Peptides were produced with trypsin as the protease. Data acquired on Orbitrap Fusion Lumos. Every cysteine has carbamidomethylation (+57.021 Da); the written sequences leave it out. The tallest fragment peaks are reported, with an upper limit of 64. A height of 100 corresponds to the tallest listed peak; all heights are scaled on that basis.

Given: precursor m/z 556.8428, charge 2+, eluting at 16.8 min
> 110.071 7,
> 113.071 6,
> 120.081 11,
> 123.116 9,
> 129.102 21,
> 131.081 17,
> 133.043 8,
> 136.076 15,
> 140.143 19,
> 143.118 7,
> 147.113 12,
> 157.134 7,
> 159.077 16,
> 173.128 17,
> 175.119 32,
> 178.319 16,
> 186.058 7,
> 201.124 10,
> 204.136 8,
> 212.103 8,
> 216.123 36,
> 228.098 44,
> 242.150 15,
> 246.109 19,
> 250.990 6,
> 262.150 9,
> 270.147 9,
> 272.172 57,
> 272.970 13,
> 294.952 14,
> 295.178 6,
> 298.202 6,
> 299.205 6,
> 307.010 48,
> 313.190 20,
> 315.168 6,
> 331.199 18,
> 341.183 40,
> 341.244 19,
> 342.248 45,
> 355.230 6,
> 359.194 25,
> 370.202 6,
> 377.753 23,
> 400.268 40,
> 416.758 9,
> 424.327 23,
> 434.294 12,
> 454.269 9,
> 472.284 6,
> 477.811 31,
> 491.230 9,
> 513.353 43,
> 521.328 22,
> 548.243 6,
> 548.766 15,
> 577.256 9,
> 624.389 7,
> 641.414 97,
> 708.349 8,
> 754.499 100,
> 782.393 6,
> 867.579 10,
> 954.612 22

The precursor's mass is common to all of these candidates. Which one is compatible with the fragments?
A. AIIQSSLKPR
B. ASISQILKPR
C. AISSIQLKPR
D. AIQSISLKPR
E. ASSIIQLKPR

Candidate E, ASSIIQLKPR. Matched b and y ion counts: 5 for A, 11 for B, 10 for C, 6 for D and 16 for E.

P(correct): 99%
Assigned peaks:
y1 +R 175.119
y2 +P 272.172
y3 +K 400.268
y4 +L 513.353
y5 +Q 641.414
y6 +I 754.499
y6(2+) 377.753
y7 +I 867.579
y7(2+) 434.294
y8 +S 954.612
y8(2+) 477.811
y9(2+) +S 521.328
b2 +AS 159.077
b3 +S 246.109
b4 +I 359.194
b5 +I 472.284
y5-NH3 624.389
b3-H2O 228.098
b4-H2O 341.183
b5-H2O 454.269
a2 131.081
a4 331.199
int. SI-CO 173.128
int. SI 201.124
int. IQ 242.150